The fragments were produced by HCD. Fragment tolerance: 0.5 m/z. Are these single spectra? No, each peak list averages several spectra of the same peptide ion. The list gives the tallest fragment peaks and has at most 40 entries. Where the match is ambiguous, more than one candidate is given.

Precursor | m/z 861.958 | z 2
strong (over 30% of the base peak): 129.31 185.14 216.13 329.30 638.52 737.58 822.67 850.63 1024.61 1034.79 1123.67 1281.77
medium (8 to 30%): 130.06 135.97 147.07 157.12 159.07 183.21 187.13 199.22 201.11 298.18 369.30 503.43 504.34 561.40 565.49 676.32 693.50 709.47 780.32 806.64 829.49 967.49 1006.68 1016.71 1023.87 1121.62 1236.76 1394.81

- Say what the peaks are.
  147.07 [y(1) +K], 565.49 [y(5)], 693.50 [y(6) +Q], 806.64 [y(7) +L], 1006.68 [y(9) +SL], 1121.62 [y(10) +D], 561.40 [y(10) 2+], 1281.77 [y(11) +C(cam)], 1394.81 [y(12) +I], 216.13 [b(2) +SQ], 329.30 [b(3) +I], 129.31 [y(1)-H2O], 201.11 [y(2)-NH3], 199.22 [b(2)-NH3]

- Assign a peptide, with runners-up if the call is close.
  SQIIC(cam)DSLLQSLFAK
Conf.: high
Could also be: none found

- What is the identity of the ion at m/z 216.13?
  m/z 216.13 is assigned as b(2), that is, the first 2 residues (SQ), charge 1+.

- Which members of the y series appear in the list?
  y1, y5, y6, y7, y9, y10, y11 and y12.

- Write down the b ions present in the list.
  b2 and b3.